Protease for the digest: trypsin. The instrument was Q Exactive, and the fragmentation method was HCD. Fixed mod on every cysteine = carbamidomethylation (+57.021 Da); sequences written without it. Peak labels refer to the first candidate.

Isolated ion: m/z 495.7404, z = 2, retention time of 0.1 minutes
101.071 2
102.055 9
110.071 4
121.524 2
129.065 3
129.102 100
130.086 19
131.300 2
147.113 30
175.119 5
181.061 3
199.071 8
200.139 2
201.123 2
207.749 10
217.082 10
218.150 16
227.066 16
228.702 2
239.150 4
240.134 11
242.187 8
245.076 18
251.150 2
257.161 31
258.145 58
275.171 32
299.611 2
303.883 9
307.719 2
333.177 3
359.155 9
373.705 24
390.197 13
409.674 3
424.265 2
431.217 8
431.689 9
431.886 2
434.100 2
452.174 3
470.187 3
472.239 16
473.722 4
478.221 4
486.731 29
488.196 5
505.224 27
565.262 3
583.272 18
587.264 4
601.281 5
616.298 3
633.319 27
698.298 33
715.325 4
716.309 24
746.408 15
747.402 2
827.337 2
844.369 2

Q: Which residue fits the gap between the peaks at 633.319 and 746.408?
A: The match is leucine or isoleucine (L/I): gap 113.089, residue mass 113.084.

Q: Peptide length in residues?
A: It has 8 residues.

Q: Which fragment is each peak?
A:
y1	147.113
y2	275.171
y3	390.197
y4	505.224
y5	633.319
y6	746.408
y6++	373.705
y7++	431.217
b2	245.076
b5	601.281
b6	716.309
b7	844.369
y1-H2O	129.102
y1-NH3	130.086
y2-H2O	257.161
y2-NH3	258.145
y4-NH3	488.196
y5-NH3	616.298
b2-H2O	227.066
b5-H2O	583.272
b6-H2O	698.298
b7-NH3	827.337
a1	102.055
a2	217.082
precursor-H2O++	486.731
internal LK	242.187
internal KDD	359.155
internal DLKD	472.239
imm(Q)	101.071

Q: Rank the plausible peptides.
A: EDLKDDQK - near certain

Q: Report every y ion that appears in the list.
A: y1, y2, y3, y4, y5, y6 and y7.